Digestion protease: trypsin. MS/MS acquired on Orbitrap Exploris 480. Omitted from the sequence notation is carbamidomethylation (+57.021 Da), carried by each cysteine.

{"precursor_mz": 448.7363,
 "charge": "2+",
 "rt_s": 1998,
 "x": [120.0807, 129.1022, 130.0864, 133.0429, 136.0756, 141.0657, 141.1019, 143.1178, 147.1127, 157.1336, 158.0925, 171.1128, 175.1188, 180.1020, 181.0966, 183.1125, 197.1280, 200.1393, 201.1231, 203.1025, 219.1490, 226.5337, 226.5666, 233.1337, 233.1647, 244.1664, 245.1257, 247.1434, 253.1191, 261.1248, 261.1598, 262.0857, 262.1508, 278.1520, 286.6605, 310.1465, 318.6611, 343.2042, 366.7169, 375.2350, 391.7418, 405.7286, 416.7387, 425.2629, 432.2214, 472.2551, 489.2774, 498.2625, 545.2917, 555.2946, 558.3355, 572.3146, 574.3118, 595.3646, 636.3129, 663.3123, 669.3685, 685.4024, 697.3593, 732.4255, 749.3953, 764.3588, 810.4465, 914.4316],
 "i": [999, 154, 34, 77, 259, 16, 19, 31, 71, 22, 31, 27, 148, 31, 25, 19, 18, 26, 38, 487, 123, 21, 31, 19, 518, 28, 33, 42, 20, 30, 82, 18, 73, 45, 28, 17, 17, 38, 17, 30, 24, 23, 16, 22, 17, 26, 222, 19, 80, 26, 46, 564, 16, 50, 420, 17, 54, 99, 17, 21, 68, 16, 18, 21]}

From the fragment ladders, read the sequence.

The precursor sits at m/z 448.7363 with charge 2+, so the neutral mass is 895.458 Da.

y-ion series, C-terminus onward, starting at 19.018 (water plus a proton):
y1 175.1188: +156.1010 = R
y2 262.1508: +87.0320 = S
y3 375.2350: +113.0842 = L/I
y4 489.2774: +114.0424 = N
y5 636.3129: +147.0355 = M(+15.99)
y6 749.3953: +113.0824 = L/I
Delta (MH+ - last y): 147.07 = F

The match is FIM[Oxidation]NLSR (calculated mass 895.459 Da). Note that the steps do not separate L from I.

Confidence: 0.99
Fragment matches: 120.0807 -> immonium F, 158.0925 -> y1-NH3+, 175.1188 -> y1+, 183.1125 -> int. LS-H2O, 201.1231 -> int. LS, 233.1337 -> int. IM[Oxidation]-CO, 233.1647 -> a2+, 245.1257 -> y2-NH3+, 261.1248 -> int. IM[Oxidation], 261.1598 -> b2+, 262.0857 -> int. M[Oxidation]N, 262.1508 -> y2+, 286.6605 -> y5-CH4SO++, 310.1465 -> y5-NH3++, 318.6611 -> y5++, 375.2350 -> y3+, 416.7387 -> parent-CH4SO++, 472.2551 -> y4-NH3+, 489.2774 -> y4+, 572.3146 -> y5-CH4SO+, 636.3129 -> y5+, 685.4024 -> y6-CH4SO+, 749.3953 -> y6+